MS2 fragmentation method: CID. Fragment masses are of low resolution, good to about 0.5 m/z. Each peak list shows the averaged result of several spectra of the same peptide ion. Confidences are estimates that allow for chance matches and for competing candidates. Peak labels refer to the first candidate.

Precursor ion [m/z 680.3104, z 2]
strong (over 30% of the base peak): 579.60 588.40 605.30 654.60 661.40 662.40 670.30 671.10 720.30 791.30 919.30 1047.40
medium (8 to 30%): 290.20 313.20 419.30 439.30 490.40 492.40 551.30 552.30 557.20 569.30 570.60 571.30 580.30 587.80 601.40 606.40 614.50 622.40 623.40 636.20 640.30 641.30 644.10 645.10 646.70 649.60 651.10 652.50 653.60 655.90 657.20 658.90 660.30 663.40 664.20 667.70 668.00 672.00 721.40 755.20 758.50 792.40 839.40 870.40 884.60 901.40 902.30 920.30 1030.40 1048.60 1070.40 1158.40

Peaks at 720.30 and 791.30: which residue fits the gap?
The gap comes to 71.00. The residue that fits is alanine (A), residue mass 71.04.

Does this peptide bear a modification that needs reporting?
None to report.

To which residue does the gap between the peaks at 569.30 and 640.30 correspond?
Observed 71.00, residue mass 71.04, matched to alanine (A).

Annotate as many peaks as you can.
y2 +DR (290.20), y3 +E (419.30), y5 +DA (605.30), y6 +D (720.30), y7 +A (791.30), y8 +Q (919.30), y9 +Q (1047.40), y10²⁺ +Q (588.40), b3 +ALQ (313.20), b5 +QQ (569.30), b6 +A (640.30), b8 +DD (870.40), b10 +AE (1070.40), y8-H2O (901.40), y8-NH3 (902.30), y9-NH3 (1030.40), b5-H2O (551.30), b5-NH3 (552.30), b6-H2O (622.40), p-H2O²⁺ (671.10), y5 13C (606.40), b6 13C (641.30), y6 13C (721.40), y7 13C (792.40), y8 13C (920.30), y9 13C (1048.60)

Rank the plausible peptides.
ALQQQADDAEDR (prob. 0.99)

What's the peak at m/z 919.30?
The ion observed at m/z 919.30 is y8. It represents the last 8 residues (QADDAEDR), charge 1+.

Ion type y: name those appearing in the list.
y2, y3, y5, y6, y7, y8, y9 and y10.

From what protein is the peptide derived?
Tropomyosin alpha-4 chain (Tpm4, P09495), residues 16 to 27.